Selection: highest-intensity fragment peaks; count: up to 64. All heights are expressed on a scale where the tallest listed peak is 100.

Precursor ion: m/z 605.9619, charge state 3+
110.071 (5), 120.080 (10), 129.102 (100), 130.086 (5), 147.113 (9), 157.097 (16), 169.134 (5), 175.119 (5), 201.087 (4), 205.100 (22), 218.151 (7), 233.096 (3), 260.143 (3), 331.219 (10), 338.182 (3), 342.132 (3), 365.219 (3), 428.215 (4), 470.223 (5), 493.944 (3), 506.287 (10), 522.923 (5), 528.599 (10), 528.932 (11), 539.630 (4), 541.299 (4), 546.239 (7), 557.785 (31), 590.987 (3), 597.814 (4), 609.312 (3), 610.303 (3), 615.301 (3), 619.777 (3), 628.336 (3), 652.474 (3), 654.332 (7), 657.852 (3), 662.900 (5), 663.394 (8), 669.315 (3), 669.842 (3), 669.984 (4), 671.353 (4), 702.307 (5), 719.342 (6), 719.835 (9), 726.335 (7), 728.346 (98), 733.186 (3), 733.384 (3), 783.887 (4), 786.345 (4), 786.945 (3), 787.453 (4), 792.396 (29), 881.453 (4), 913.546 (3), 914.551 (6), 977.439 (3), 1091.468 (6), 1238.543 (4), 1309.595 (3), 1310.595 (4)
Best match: TMKPEDSRTYQNFAK (99%)
PTMs: none | Elemental formula: C78H122N22O26S | Share of listed intensity explained: 67% | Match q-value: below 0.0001 | Protein match: Pyruvate, phosphate dikinase (Amuc_1974, B2UNS1) | Taxon: Akkermansia muciniphila | Precursor neutral mass: 1814.864 Da | Residues the ladder does not order: T1-M2, P4-E5, S7-Q11
Marked peaks: y1 +K (147.113), y2 +A (218.151), y3 +F (365.219), y9++ (557.785), y10++ +D (615.301), y12++ +PE (728.346), y13++ +K (792.396), y13+++ (528.599), b2 +TM (233.096), b6 (702.307), b11++ (669.315), b12++ +N (726.335), y1-H2O (129.102), y1-NH3 (130.086), y12-H2O++ (719.342), y12-NH3++ (719.835), y13-NH3++ (783.887), a2 (205.100), internal MK (260.143), internal PED (342.132), internal KPED (470.223), imm. F (120.080), y13+++ isotope (528.932)

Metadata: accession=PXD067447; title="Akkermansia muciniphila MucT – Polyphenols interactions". Sample species: Akkermansia muciniphila ATCC BAA-835. Recorded for this sample: strain: MucT (ATCC BAA-835); material: cells; medium: basal medium; treatment: vehicle control; time: 21 h. Protease used: trypsin. Mass spectrometer Orbitrap Exploris 480, fragmentation HCD.